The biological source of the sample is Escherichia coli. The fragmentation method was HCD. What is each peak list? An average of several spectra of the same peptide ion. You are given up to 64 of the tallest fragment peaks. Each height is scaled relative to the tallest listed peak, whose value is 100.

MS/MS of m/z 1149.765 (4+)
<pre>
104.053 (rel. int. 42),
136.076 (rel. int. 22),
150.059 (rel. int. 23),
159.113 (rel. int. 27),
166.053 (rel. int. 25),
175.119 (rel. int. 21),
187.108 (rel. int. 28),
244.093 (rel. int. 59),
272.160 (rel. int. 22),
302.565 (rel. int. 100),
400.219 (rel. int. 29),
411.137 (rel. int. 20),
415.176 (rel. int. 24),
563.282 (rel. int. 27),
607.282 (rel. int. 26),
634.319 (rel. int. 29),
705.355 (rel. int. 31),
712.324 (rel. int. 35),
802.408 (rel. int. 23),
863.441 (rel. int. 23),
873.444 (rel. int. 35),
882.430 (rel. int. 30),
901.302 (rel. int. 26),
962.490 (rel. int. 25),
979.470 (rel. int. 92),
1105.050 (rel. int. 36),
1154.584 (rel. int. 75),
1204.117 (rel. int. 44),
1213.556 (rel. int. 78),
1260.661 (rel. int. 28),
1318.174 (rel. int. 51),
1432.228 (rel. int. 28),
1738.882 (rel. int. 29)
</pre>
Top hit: SALQYAASVAGLMITTEC[Carbamidomethyl]MVTDLPKNDAADLGAAGGMGGMGGMGGMM[Oxidation]
How sure: possible, 40%
Other contenders: SALQYAASVAGLMITTEC[Carbamidomethyl]MVTDLPKNDAADLGAAGGMGGMGGMGGM[Oxidation]M, unlikely, 15%; other, possible, 45%
Labelled peaks (best match): y1 = 166.05 | y4 = 411.14 | y10 = 901.30 | b3 = 272.16 | b4 = 400.22 | b5 = 563.28 | b6 = 634.32 | b7 = 705.36 | b10 = 962.49 | b9-H2O = 873.44 | immonium M = 104.05 | immonium Y = 136.08